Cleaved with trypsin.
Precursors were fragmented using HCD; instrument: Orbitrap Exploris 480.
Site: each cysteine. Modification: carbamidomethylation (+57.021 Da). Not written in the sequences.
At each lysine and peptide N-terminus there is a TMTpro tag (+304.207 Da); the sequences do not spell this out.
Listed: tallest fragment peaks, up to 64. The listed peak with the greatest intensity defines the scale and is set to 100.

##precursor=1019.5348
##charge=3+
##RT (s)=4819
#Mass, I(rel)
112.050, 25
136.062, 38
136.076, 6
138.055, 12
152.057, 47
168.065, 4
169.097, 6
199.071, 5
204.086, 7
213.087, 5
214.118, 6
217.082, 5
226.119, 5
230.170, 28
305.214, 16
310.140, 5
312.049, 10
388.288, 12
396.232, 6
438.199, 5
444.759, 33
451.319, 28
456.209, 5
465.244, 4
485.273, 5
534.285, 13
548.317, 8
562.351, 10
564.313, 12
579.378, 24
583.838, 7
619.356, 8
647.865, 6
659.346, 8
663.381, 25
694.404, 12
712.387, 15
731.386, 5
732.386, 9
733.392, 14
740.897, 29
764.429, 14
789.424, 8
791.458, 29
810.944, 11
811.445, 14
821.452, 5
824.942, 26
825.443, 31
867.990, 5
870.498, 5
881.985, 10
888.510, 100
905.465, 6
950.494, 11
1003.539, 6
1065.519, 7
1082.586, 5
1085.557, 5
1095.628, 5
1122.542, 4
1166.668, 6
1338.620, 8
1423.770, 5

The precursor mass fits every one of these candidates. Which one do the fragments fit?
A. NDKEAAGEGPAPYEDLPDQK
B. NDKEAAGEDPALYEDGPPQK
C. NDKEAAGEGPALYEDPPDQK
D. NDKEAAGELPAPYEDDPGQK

Chosen: C (NDKEAAGEGPALYEDPPDQK). The counts of b and y ions that match are 17 for A, 11 for B, 20 for C and 11 for D.

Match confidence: 99%
Labelled peaks: 136.08 (immonium Y), 169.10 (internal PA), 213.09 (internal DP), 226.12 (internal GPA), 305.21 (intact tag), 310.14 (internal DPP), 396.23 (y4++), 438.20 (internal PPDQ), 444.76 (y5++), 451.32 (y1), 534.29 (b2), 548.32 (b4++), 562.35 (y2-NH3), 579.38 (y2), 583.84 (b5++), 619.36 (b6++), 647.87 (b7++), 694.40 (y3), 712.39 (b8++), 731.39 (y10-H2O++), 732.39 (b9-NH3++), 740.90 (b9++), 789.42 (b10++), 791.46 (y4), 824.94 (b11++), 825.44 (b11++ 13C), 870.50 (y5-H2O), 888.51 (y5), 1003.54 (y6), 1095.63 (b4), 1166.67 (b5), 1423.77 (b8)